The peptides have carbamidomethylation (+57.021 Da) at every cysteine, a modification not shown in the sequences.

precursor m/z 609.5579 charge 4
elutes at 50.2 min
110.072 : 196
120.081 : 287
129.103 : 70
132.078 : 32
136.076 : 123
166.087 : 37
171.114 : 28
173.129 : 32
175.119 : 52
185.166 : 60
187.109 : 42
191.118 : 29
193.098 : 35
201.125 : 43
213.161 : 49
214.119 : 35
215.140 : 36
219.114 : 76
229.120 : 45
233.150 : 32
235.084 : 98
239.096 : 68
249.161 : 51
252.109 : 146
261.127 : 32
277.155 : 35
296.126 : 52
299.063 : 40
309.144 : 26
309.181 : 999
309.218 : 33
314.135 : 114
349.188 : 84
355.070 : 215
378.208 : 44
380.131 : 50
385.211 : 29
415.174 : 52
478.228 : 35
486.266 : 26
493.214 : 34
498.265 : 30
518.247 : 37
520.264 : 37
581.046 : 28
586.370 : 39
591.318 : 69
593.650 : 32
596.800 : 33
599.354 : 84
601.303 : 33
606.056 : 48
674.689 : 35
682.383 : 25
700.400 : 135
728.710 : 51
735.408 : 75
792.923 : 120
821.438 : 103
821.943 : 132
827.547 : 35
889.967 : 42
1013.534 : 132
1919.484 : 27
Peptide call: NHYIEHGDAGNREDKLNALIR
Confidence: good, 90%
Elemental formula: C103H163N35O34; Precursor mass error: -3.1 ppm; Intensity explained: 27%; Protein's organism: Marchantia polymorpha; Precursor neutral mass: 2434.202 Da
Assignments:
175.119  y1
586.370  y5
827.547  y7
735.408  y13^2
792.923  y14^2
821.438  y15^2
889.967  y16^2
593.650  y16^3
728.710  y19^3
581.046  y20^4
252.109  b2
415.174  b3
235.084  b2-17
110.072  imm(H)
136.076  imm(Y)
821.943  y15^2+i

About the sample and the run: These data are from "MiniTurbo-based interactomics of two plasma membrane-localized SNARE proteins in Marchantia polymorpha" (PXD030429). The sample under study is from Marchantia polymorpha. For digestion, trypsin was used. Precursors were fragmented using HCD; instrument: Q Exactive.